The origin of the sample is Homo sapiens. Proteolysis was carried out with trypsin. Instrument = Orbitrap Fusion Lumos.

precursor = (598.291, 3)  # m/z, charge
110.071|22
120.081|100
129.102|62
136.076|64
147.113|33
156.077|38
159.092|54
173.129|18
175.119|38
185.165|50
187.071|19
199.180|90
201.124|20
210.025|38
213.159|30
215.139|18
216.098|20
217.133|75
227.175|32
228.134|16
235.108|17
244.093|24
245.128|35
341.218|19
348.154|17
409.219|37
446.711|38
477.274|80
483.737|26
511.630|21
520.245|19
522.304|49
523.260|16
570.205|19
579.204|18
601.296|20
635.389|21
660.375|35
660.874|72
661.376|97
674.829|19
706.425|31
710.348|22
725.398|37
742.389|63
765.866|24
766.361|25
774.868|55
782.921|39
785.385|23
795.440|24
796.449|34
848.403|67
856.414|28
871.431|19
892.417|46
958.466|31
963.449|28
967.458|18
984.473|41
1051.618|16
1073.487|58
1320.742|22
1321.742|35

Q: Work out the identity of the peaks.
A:
* 120.081 = imm F
* 136.076 = imm Y
* 175.119 = y1+
* 217.133 = a2+
* 245.128 = b2+
* 348.154 = internal FEA
* 409.219 = y3+
* 522.304 = y4+
* 601.296 = y10++
* 674.829 = y11++
* 710.348 = y12++
* 742.389 = y6+
* 765.866 = y13-H2O++
* 766.361 = y13-NH3++
* 774.868 = y13++
* 848.403 = y14++
* 871.431 = y7+
* 958.466 = y8+
* 1073.487 = y9+

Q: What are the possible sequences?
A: PFEAFKDSEGYIYAR - 0.99

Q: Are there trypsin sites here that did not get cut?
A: missed=1; after K6.

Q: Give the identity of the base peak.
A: That peak, m/z 120.081, is imm F: the immonium ion of phenylalanine.